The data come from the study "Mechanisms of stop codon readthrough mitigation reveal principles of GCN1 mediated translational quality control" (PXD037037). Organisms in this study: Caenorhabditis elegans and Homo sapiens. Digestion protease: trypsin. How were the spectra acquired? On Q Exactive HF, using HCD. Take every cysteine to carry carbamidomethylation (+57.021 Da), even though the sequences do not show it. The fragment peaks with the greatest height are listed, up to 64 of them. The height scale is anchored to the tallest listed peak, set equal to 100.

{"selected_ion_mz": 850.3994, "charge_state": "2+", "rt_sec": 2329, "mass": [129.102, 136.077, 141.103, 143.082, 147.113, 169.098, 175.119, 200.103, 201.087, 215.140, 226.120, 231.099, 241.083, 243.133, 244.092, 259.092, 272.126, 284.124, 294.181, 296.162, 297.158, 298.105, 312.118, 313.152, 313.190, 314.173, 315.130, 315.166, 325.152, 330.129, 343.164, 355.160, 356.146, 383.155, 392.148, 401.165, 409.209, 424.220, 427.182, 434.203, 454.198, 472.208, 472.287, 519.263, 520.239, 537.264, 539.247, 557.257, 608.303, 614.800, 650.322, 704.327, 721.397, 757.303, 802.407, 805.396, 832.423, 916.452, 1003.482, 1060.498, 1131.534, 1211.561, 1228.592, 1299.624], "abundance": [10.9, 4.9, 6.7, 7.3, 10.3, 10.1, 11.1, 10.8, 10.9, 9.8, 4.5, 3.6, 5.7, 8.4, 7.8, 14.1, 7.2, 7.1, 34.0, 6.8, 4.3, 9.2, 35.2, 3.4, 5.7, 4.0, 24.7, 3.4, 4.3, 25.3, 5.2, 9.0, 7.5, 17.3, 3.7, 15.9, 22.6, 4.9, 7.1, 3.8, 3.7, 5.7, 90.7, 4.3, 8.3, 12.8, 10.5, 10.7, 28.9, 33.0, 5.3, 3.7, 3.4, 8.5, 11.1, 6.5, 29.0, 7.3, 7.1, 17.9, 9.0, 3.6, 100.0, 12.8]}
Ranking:
1. EEAAAPAGSNGSADPTVR [almost certain, 99%]
Modifications: none | Molecular formula: C68H110N22O29 | Theoretical neutral mass: 1698.7809 Da | Share of listed intensity explained: 60% | Backbone bonds with an ion: 11 of 17 | Order not fixed by the main ion series: G11-D14, P15-V17
Fragment matches: 141.103 [AP-CO internal], 143.082 [AA internal], 169.098 [AP internal], 175.119 [y1], 201.087 [EA internal], 226.120 [PAG internal], 231.099 [a2], 241.083 [b2-H2O], 259.092 [b2], 272.126 [EAA internal], 284.124 [ADP internal], 297.158 [APAG internal], 312.118 [b3-H2O], 313.152 [PAGS internal], 330.129 [b3], 343.164 [EAAA internal], 383.155 [b4-H2O], 401.165 [b4], 454.198 [b5-H2O], 472.208 [b5], 472.287 [y4], 614.800 [y13²⁺], 650.322 [y14²⁺], 802.407 [y8], 916.452 [y9], 1003.482 [y10], 1060.498 [y11], 1131.534 [y12], 1211.561 [y13-NH3], 1228.592 [y13], 1299.624 [y14]